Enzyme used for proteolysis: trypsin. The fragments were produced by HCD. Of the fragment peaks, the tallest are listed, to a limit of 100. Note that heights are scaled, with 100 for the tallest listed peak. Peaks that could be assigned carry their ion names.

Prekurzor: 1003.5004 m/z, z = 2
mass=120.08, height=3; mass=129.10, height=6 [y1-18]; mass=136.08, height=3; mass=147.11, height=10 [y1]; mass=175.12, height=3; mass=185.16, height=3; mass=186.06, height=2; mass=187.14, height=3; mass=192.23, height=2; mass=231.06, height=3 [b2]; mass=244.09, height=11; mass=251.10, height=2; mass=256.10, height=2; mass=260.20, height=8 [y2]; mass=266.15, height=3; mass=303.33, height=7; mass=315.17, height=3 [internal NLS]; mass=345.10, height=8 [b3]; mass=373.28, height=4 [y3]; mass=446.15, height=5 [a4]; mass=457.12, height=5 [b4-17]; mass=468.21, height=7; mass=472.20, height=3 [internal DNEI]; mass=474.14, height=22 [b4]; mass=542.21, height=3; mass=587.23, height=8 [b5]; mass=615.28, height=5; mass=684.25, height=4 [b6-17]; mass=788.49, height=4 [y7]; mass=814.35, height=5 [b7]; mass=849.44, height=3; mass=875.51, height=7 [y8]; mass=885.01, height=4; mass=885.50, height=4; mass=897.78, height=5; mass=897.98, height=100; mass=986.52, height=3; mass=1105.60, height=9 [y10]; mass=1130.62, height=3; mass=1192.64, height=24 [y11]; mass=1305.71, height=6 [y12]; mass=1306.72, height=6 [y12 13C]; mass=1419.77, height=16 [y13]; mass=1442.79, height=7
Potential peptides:
* DDNEINLSTESTSNLLIK - 0.99
Modified residues: none
Intensity explained: 47%
Backbone bonds with an ion: 12 of 17